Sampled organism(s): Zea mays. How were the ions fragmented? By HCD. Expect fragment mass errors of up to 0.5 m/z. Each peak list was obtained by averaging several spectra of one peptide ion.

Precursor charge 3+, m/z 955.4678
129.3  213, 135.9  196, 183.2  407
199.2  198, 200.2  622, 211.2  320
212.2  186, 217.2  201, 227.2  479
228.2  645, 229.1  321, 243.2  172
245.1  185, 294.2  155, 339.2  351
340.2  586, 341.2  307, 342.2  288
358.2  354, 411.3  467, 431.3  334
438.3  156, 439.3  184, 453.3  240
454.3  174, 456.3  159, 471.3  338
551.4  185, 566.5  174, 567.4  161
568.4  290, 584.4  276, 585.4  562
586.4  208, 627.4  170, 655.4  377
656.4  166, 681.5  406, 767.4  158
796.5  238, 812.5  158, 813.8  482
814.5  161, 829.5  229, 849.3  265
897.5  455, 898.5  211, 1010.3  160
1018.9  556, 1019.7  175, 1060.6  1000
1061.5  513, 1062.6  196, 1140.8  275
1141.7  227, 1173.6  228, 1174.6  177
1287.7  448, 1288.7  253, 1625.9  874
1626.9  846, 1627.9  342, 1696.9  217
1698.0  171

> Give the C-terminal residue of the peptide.
Lysine (K).

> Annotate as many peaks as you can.
- y2 +FK, 294.2
- y3 +H, 431.3
- y5 +SY, 681.5
- y6 +D, 796.5
- y7 +T, 897.5
- y8 +Y, 1060.6
- y9 +I, 1173.6
- y10 +N, 1287.7
- y13 +PLQ, 1625.9
- y13²⁺, 813.8
- y14 +A, 1696.9
- y14²⁺, 849.3
- y14³⁺, 566.5
- y17²⁺ +PEL, 1018.9
- y19²⁺ +PF, 1140.8
- b2 +NL, 228.2
- b4 +NN, 456.3
- b5 +E, 585.4
- b7 +PF, 829.5
- b2-NH3, 211.2
- b4-H2O, 438.3
- b4-NH3, 439.3
- b5-NH3, 568.4
- b7-NH3, 812.5
- a2, 200.2
- b5+i, 586.4
- y7+i, 898.5
- y8+i, 1061.5
- y9+i, 1174.6
- y10+i, 1288.7
- y13+i, 1626.9
- y14+i, 1698.0

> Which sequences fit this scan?
NLNNEPFPELAPLQNIYTDSYHFK - 0.99

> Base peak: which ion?
The identity of the m/z 1060.6 peak is y8: the last 8 residues (YTDSYHFK), charge 1+.